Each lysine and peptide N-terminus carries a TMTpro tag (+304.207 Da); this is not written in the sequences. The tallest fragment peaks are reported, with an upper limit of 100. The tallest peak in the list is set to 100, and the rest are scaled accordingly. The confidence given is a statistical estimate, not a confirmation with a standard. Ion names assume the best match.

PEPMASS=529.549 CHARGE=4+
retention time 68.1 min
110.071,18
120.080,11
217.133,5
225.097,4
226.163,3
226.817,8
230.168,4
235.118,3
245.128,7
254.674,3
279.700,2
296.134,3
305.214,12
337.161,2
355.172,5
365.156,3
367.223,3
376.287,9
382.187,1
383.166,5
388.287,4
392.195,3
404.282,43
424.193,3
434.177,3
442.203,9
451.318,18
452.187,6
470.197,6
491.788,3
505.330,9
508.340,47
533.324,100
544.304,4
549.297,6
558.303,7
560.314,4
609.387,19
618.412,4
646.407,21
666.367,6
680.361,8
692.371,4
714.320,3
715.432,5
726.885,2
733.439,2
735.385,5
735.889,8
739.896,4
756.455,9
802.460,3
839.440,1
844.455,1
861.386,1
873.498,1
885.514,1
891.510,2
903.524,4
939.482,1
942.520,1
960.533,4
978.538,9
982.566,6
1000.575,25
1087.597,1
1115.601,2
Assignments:
- 110.071: Imm-H
- 120.080: Imm-F
- 217.133: internal PF-CO
- 225.097: internal SH
- 226.163: y1 2+
- 235.118: internal HP
- 245.128: internal PF
- 254.674: y2 2+
- 296.134: internal ASH
- 305.214: whole tag
- 376.287: a1
- 382.187: internal HPF
- 383.166: internal SASH
- 392.195: internal PFF
- 404.282: b1
- 451.318: y1
- 491.788: y6-H2O 2+
- 505.330: a2
- 508.340: y2
- 533.324: b2
- 549.297: b8-H2O 2+
- 558.303: b8 2+
- 560.314: y7-H2O 2+
- 609.387: y3
- 618.412: a3
- 646.407: b3
- 680.361: b10 2+
- 715.432: b4-H2O
- 733.439: b4
- 735.385: y11 2+
- 735.889: y11 2+ M+1
- 756.455: y4
- 802.460: b5-H2O
- 873.498: b6-H2O
- 885.514: y5-H2O
- 891.510: b6
- 903.524: y5
- 960.533: b7-H2O
- 978.538: b7
- 982.566: y6-H2O
- 1000.575: y6
- 1087.597: a8
- 1115.601: b8
Interpretation: VEISSASHPFFTGK [high, 99%]
PTMs: only the fixed ones; Monoisotopic mass: 2114.1657 Da; Bond coverage: 12 of 13; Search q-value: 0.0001; Source protein: Large ribosomal subunit protein bL31B (rpmE2, Q6MRL0); Protein positions: 48-61; Precursor neutral mass: 2114.167 Da

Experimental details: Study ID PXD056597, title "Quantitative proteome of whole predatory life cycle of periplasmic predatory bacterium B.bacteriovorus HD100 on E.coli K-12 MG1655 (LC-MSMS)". The sample material stems from Bdellovibrio bacteriovorus HD100. Experimental condition: strain: HD100 and K-12 MG1655; material: cell pellet; genotype: wild type; medium: Ca/HEPES buffer. The proteins had been digested by trypsin. Measured on Orbitrap Fusion Lumos.